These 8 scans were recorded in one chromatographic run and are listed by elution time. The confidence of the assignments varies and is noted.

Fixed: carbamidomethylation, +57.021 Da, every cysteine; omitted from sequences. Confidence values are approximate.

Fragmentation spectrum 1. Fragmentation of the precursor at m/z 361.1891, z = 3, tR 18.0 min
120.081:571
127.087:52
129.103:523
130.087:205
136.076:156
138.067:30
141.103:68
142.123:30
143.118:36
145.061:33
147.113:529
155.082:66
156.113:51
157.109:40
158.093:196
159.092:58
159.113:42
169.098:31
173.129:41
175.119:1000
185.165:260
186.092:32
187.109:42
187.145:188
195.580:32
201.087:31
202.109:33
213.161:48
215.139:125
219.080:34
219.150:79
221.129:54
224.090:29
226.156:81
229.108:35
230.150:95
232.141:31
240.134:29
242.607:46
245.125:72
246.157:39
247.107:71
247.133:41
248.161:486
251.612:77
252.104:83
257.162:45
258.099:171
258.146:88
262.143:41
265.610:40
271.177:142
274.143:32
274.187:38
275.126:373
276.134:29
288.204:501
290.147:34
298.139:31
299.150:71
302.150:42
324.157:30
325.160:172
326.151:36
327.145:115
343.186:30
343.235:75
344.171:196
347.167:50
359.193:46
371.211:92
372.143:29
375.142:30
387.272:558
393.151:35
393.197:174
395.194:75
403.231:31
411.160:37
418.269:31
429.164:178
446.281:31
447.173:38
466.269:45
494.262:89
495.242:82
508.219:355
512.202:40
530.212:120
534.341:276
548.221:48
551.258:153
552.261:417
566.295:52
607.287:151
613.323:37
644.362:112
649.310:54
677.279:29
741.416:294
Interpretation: HHN(+0.98)GTFVLR, 0.99
Modified residues: deamidation on N3 | Matched intensity: 36% | Bonds covered: 7 of 8 | Protein's organism: Moorella thermoacetica
Peak identities:
| m/z | ion |
|---|---|
| 175.119 | y1 |
| 120.081 | imm. F |
| 387.272 | y3 |
| 288.204 | y2 |
| 275.126 | b2 |
| 534.341 | y4 |
| 158.093 | y1-NH3 |
| 429.164 | b4-H2O |
| 271.177 | y2-NH3 |
| 530.212 | b5-H2O |
| 548.221 | b5 |
| 247.133 | a2 |
| 157.109 | y1-H2O |
| 265.610 | b5-H2O(2+) |
| 447.173 | b4 |
| 411.160 | HN(+0.98)GT internal |
| 195.580 | b3(2+) |
| 138.067 | b2(2+) |
| 372.143 | b3-H2O |
| 224.090 | b4(2+) |
| 677.279 | b6-H2O |

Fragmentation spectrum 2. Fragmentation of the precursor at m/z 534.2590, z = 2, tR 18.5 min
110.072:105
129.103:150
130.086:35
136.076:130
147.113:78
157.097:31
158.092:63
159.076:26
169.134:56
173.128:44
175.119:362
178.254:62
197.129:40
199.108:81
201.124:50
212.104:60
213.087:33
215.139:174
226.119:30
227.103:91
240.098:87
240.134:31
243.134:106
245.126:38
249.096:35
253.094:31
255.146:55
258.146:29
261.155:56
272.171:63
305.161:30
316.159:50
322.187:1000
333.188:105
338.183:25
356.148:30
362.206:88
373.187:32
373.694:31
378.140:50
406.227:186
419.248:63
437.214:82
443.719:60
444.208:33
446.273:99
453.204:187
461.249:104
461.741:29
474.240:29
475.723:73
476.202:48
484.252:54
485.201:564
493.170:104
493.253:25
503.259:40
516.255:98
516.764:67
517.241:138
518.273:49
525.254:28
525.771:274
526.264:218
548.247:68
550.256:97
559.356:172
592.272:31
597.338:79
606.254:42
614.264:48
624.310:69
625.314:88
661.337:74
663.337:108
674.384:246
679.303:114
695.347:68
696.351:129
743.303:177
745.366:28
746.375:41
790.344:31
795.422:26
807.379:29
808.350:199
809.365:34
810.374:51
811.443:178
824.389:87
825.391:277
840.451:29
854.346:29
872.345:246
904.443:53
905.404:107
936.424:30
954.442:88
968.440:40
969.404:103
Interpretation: LEEAYSAQR isolated at M+1, 0.60; else something unlisted, 0.40
Peak identities:
| m/z | ion |
|---|---|
| 175.119 | y1 |
| 825.391 | y7+i |
| 215.139 | a2 |
| 136.076 | imm. Y |
| 696.351 | y6+i |
| 243.134 | b2 |
| 461.249 | y4 |
| 625.314 | y5+i |
| 824.389 | y7 |
| 624.310 | y5 |
| 695.347 | y6 |
| 158.092 | y1-NH3 |
| 525.254 | precursor-NH3(2+) |

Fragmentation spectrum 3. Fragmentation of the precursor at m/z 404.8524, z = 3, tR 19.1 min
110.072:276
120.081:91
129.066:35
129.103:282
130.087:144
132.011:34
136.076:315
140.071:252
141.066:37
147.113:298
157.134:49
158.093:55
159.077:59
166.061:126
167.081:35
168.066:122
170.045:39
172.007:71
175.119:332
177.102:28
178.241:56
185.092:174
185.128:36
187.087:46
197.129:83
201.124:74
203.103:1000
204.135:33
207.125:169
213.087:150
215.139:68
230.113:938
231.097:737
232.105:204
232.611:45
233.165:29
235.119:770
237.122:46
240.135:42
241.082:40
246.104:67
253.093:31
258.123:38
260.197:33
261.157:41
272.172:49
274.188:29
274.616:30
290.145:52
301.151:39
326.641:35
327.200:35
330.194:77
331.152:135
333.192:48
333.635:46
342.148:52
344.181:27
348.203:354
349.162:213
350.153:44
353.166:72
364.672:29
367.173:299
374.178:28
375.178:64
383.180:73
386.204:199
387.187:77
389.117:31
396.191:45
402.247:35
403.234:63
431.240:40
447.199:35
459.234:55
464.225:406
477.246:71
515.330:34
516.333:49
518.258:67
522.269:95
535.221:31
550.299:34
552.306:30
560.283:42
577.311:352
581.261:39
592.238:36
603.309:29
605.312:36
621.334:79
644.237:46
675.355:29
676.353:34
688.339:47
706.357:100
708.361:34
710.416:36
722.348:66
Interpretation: HDTHGFDIDR, 0.85; else something unlisted, 0.15
Modified residues: none | Matched intensity: 12% | Bonds covered: 7 of 9
Peak identities:
| m/z | ion |
|---|---|
| 175.119 | y1 |
| 110.072 | imm. H |
| 386.204 | y3-NH3 |
| 120.081 | imm. F |
| 353.166 | y6-NH3(2+) |
| 518.258 | y4 |
| 246.104 | b4(2+) |
| 722.348 | y6 |
| 403.234 | y3 |
| 158.093 | y1-NH3 |
| 290.145 | y2 |
| 253.093 | b2 |
| 274.616 | b5(2+) |

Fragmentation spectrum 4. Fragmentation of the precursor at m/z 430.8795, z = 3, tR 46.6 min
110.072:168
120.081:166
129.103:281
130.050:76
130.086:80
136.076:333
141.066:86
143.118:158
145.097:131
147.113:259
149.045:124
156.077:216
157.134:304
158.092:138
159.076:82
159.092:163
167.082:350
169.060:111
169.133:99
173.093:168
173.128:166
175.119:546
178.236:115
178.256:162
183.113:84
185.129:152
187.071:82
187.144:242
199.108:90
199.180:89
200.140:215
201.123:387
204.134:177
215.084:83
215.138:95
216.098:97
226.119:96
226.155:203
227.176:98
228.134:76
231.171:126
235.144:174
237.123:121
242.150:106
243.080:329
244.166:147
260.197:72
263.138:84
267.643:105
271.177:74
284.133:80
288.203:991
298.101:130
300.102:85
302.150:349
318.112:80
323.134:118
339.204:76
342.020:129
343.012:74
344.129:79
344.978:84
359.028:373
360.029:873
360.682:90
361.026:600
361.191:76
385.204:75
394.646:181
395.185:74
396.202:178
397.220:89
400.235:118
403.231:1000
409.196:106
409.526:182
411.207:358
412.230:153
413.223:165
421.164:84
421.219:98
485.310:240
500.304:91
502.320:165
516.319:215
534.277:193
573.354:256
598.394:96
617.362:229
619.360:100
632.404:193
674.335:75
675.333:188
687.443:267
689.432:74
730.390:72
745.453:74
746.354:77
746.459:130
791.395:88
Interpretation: EGEAIAWHLQH, 0.90
Modified residues: none | Matched intensity: 10% | Bonds covered: 7 of 10 | Protein's organism: Moorella thermoacetica
Peak identities:
| m/z | ion |
|---|---|
| 156.077 | y1 |
| 534.277 | y4 |
| 396.202 | y6(2+) |
| 110.072 | imm. H |
| 159.092 | imm. W |
| 298.101 | b3-H2O |
| 169.060 | b2-H2O |
| 267.643 | y4(2+) |
| 360.682 | y5(2+) |
| 397.220 | y3 |
| 791.395 | y6 |
| 187.071 | b2 |
| 159.076 | a2 |
| 284.133 | y2 |

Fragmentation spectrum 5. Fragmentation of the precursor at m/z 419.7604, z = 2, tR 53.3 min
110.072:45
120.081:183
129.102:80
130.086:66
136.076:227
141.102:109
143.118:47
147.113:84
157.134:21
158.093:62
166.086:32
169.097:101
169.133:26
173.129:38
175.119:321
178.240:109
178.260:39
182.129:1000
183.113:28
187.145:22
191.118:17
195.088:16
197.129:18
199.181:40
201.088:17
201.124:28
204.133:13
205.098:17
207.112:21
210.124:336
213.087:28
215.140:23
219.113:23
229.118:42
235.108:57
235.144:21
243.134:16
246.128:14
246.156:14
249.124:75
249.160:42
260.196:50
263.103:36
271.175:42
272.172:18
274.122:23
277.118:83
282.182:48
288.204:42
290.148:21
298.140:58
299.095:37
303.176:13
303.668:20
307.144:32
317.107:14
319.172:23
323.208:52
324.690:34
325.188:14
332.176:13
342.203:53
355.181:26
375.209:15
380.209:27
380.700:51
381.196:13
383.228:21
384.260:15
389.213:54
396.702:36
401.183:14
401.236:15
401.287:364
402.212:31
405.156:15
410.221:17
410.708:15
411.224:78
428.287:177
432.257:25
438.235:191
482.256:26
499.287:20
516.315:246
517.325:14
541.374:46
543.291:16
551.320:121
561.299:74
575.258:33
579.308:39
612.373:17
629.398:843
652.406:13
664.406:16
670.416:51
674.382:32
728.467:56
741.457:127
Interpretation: PAELPALK, 0.90
Modified residues: none | Matched intensity: 18% | Bonds covered: 6 of 7
Peak identities:
| m/z | ion |
|---|---|
| 428.287 | y4 |
| 741.457 | y7 |
| 551.320 | a6 |
| 141.102 | a2 |
| 169.097 | b2 |
| 147.113 | y1 |
| 129.102 | y1-H2O |
| 411.224 | b4 |
| 561.299 | b6-H2O |
| 130.086 | y1-NH3 |
| 298.140 | b3 |
| 670.416 | y6 |
| 260.196 | y2 |
| 541.374 | y5 |
| 579.308 | b6 |
| 674.382 | b7-H2O |
| 383.228 | a4 |
| 652.406 | y6-H2O |

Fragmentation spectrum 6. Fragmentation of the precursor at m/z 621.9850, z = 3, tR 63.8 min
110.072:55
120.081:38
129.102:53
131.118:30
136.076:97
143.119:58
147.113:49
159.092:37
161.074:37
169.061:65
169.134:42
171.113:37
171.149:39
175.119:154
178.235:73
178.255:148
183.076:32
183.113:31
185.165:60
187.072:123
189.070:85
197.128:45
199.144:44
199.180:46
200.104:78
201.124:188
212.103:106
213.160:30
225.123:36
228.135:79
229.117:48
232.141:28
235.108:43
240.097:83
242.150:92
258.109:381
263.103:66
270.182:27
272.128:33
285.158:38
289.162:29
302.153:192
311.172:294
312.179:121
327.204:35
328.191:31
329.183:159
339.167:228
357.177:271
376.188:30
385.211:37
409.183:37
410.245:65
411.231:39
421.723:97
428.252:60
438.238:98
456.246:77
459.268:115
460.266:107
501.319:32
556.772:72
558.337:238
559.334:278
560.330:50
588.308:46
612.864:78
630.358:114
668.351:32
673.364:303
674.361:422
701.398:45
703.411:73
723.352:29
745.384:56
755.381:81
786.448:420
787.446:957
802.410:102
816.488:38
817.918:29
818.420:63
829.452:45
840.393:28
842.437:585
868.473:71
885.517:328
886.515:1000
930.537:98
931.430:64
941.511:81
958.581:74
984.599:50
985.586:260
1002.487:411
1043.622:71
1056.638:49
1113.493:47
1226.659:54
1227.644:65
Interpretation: DLGDVHPNSVQLNLEGR isolated at M+1, 0.40; else something unlisted, 0.60
Peak identities:
| m/z | ion |
|---|---|
| 673.364 | y12-H2O(2+) |
| 201.124 | a2 |
| 175.119 | y1 |
| 456.246 | y8-NH3(2+) |
| 818.420 | y15(2+)+i |
| 110.072 | imm. H |
| 1226.659 | y11 |
| 229.117 | b2 |
| 588.308 | y5 |
| 701.398 | y6 |
| 829.452 | y7 |
| 817.918 | y15(2+) |
| 232.141 | y2 |

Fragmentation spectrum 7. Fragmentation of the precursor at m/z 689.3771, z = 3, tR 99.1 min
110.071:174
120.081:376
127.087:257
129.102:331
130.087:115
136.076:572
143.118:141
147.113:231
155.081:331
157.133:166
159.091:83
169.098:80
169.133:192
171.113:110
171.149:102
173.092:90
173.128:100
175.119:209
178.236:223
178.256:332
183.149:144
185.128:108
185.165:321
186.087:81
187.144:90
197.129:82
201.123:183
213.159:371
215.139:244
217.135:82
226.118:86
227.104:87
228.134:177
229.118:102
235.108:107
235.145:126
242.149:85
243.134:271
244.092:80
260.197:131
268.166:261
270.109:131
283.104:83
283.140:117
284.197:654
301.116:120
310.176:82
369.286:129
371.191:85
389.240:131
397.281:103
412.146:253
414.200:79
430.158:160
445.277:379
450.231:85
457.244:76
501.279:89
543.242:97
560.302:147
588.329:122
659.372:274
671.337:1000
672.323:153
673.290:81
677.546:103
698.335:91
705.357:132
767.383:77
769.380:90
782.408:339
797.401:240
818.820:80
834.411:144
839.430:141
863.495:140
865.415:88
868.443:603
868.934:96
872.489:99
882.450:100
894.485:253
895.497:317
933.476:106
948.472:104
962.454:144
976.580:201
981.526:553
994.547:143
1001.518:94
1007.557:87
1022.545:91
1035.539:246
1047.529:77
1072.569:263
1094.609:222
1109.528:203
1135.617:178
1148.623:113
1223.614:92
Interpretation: KPELN(+0.98)AQLVAENVAAQLEK, 0.60; else KPELNAQ(+0.98)LVAENVAAQLEK, 0.25; else something unlisted, 0.15
Same sequence; the site is what is uncertain.
Protein's organism: Moorella thermoacetica
Peak identities under the best match:
| m/z | ion |
|---|---|
| 782.408 | b7 |
| 129.102 | y1-H2O |
| 895.497 | b8 |
| 659.372 | y6 |
| 1072.569 | y10 |
| 147.113 | y1 |
| 994.547 | b9 |
| 839.430 | b16(2+) |
| 389.240 | y3 |
| 588.329 | y5 |
| 130.087 | y1-NH3 |
| 872.489 | y8 |
| 1001.518 | y9 |
| 169.098 | b3-H2O(2+) |

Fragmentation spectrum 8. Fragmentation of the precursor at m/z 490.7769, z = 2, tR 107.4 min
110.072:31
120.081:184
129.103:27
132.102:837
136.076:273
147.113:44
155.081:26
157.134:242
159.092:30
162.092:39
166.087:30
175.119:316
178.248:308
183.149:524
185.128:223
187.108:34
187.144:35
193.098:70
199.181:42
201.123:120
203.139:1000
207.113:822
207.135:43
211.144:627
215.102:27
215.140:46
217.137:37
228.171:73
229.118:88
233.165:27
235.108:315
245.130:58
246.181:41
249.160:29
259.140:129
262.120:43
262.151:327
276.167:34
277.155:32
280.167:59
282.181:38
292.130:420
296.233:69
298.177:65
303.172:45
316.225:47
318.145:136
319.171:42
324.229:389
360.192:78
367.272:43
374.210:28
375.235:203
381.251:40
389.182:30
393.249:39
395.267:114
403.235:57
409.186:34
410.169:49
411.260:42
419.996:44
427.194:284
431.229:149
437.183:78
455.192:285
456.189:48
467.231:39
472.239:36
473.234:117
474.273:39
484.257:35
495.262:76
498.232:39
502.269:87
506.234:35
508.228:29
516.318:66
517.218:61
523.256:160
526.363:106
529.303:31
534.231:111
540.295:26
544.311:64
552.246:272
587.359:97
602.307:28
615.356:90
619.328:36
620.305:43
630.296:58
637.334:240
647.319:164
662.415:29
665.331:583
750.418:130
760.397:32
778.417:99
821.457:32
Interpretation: SFGYPIIAL, 0.99
Modified residues: none | Matched intensity: 62% | Bonds covered: 7 of 8
Peak identities:
| m/z | ion |
|---|---|
| 203.139 | y2 |
| 132.102 | y1 |
| 207.113 | a2 |
| 211.144 | PI internal |
| 665.331 | b6 |
| 183.149 | PI-CO internal |
| 292.130 | b3 |
| 324.229 | PII internal |
| 235.108 | b2 |
| 455.192 | b4 |
| 136.076 | imm. Y |
| 552.246 | b5 |
| 637.334 | a6 |
| 185.128 | y2-H2O |
| 120.081 | imm. F |
| 647.319 | b6-H2O |
| 431.229 | GYPI internal |
| 318.145 | GYP internal |
| 750.418 | a7 |
| 395.267 | PIIA internal |
| 534.231 | b5-H2O |
| 526.363 | y5 |
| 778.417 | b7 |
| 437.183 | b4-H2O |
| 316.225 | y3 |
| 760.397 | b7-H2O |
| 374.210 | YPI internal |

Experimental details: In terms of species, the sample is from Moorella thermoacetica ATCC 39073. Recorded for this sample: strain: ATCC 39073. The protease here was trypsin. Note that the data were acquired on Orbitrap Fusion Lumos with HCD fragmentation.